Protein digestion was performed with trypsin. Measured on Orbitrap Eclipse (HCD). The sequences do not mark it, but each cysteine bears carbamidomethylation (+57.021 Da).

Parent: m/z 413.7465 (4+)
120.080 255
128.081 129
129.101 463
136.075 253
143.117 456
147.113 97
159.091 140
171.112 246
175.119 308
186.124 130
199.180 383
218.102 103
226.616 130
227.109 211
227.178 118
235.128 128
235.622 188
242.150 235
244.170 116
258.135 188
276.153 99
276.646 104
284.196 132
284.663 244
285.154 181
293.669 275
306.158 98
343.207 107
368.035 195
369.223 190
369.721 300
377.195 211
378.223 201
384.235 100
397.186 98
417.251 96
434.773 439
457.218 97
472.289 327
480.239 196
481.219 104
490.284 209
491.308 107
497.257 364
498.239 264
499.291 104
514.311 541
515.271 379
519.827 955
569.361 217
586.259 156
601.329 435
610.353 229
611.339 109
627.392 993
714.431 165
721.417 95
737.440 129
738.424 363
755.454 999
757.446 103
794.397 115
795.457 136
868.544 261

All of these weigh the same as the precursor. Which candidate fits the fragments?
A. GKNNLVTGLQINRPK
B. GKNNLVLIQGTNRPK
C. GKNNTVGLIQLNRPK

Option C: GKNNTVGLIQLNRPK. b and y ion matches: 9 for A, 4 for B and 12 for C.

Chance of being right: 0.99
Peak labels: 129.101 y1-H2O, 143.117 int(GL-CO), 147.113 y1, 171.112 int(GL), 186.124 b2, 199.180 int(LI-CO), 227.178 int(LI), 242.150 int(IQ), 244.170 y2, 258.135 b5++, 284.196 int(GLI), 369.721 y6-NH3++, 384.235 int(LNR), 397.186 b4-NH3, 434.773 y7++, 491.308 y8++, 498.239 b5-NH3, 514.311 y4, 519.827 y9++, 569.361 y10++, 627.392 y5, 738.424 y6-NH3, 755.454 y6, 868.544 y7